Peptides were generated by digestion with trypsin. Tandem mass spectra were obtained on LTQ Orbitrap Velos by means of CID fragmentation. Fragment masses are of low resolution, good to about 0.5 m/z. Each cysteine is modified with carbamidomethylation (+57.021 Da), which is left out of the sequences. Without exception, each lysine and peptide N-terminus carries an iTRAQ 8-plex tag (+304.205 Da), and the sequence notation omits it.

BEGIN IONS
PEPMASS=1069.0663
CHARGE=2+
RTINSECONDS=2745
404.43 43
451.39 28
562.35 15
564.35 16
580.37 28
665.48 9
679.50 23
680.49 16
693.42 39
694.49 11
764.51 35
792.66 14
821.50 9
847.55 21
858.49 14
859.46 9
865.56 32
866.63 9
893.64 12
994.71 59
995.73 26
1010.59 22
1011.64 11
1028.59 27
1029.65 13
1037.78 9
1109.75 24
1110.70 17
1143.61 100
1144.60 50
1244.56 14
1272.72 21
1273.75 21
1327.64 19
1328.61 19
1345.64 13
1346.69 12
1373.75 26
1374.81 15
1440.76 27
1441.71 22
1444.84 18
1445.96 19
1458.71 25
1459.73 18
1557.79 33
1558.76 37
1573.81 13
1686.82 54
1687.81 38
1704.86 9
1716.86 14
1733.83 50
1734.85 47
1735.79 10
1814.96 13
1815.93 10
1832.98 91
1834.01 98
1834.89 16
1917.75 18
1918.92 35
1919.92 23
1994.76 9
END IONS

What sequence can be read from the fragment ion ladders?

The neutral mass is 2136.118 Da for the 2+ precursor at m/z 1069.0663.

y fragments, read from the C-terminus, starting with one water and one proton (19.018):
y1 451.39: +432.37 = K(+304.21)
y2 580.37: +128.98 = E
y3 679.50: +99.13 = V
y4 792.66: +113.16 = L/I
y5 893.64: +100.98 = T
y6 994.71: +101.07 = T
y7 1109.75: +115.04 = D
y8 1272.72: +162.97 = Y
y9 1373.75: +101.03 = T
y10 1444.84: +71.09 = A
y11 1573.81: +128.97 = E
y12 1733.83: +160.02 = C(+57.02)
From the last y ion to the whole peptide (MH+): 403.30 = V with the terminal +304.21

With a proton (1.007) as the starting point, the b ladder from the N-terminus reads:
b1 404.43: +403.42 = V with the terminal +304.21
b2 564.35: +159.92 = C(+57.02)
b3 693.42: +129.07 = E
b4 764.51: +71.09 = A
b5 865.56: +101.05 = T
b6 1028.59: +163.03 = Y
b7 1143.61: +115.02 = D
b8 1244.56: +100.95 = T
b9 1345.64: +101.08 = T
b10 1458.71: +113.07 = L/I
b11 1557.79: +99.08 = V
b12 1686.82: +129.03 = E
(MH+ - H2O) less the final b ion: 432.29 = K(+304.21)

The spectrum matches VCEATYDTTLVEK, whose calculated mass is 2136.123 Da. The mass differences alone cannot distinguish L from I.

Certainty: confident, 99%
Marked peaks:
451.39 y1
580.37 y2
679.50 y3
792.66 y4
893.64 y5
994.71 y6
1109.75 y7
1272.72 y8
1373.75 y9
1444.84 y10
1573.81 y11
1733.83 y12
404.43 b1
564.35 b2
693.42 b3
764.51 b4
865.56 b5
1028.59 b6
1143.61 b7
1244.56 b8
1345.64 b9
1458.71 b10
1557.79 b11
1686.82 b12
562.35 y2-H2O
1716.86 y12-NH3
847.55 b5-H2O
1010.59 b6-H2O
1327.64 b9-H2O
1440.76 b10-H2O
665.48 a3
694.49 b3 isotope
866.63 b5 isotope
995.73 y6 isotope
1011.64 b6-H2O isotope
1029.65 b6 isotope
1110.70 y7 isotope
1144.60 b7 isotope
1273.75 y8 isotope
1346.69 b9 isotope
1374.81 y9 isotope
1441.71 b10-H2O isotope
1445.96 y10 isotope
1459.73 b10 isotope
1558.76 b11 isotope
1687.81 b12 isotope
1734.85 y12 isotope